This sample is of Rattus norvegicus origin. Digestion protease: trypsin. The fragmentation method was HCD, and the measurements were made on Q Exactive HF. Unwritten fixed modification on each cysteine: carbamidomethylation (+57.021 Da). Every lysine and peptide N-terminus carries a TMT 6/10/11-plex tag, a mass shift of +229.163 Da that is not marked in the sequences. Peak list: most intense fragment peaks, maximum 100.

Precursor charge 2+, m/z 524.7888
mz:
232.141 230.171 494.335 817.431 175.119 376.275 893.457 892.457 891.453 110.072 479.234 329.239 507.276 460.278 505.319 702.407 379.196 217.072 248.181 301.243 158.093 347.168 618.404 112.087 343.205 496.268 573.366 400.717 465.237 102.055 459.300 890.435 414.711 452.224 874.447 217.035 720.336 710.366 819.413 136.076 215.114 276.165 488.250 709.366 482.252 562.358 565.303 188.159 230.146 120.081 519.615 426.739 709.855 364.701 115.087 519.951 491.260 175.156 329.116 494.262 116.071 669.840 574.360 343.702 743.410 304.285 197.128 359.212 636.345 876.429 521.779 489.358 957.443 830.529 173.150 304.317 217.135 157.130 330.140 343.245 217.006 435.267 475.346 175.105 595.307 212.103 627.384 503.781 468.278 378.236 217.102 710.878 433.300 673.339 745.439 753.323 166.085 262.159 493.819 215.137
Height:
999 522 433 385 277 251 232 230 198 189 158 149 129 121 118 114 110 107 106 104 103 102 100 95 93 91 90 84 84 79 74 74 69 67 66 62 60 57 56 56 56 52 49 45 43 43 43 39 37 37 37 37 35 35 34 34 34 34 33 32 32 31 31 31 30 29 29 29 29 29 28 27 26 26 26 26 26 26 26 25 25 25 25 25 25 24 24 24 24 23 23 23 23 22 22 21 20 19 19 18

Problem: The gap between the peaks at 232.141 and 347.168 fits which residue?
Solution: Gap 115.027: aspartate (D), residue mass 115.027.

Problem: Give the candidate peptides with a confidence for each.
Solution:
* VMLEDGR, high

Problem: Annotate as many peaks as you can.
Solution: 102.055 is immonium E; 112.087 is immonium R-NH3; 158.093 is y1-NH3; 175.119 is y1; 215.114 is y2-NH3; 230.171 is tag ion; 232.141 is y2; 301.243 is a1; 329.239 is b1; 330.140 is y3-NH3; 347.168 is y3; 460.278 is b2; 573.366 is b3; 702.407 is b4; 720.336 is y6; 817.431 is b5; 874.447 is b6

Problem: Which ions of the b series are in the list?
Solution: b1, b2, b3, b4, b5 and b6.

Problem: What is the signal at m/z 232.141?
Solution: The ion y2 accounts for m/z 232.141: the last 2 residues (GR), charge 1+.

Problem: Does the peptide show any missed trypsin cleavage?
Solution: None were missed.

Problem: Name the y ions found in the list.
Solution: y1, y2, y3 and y6.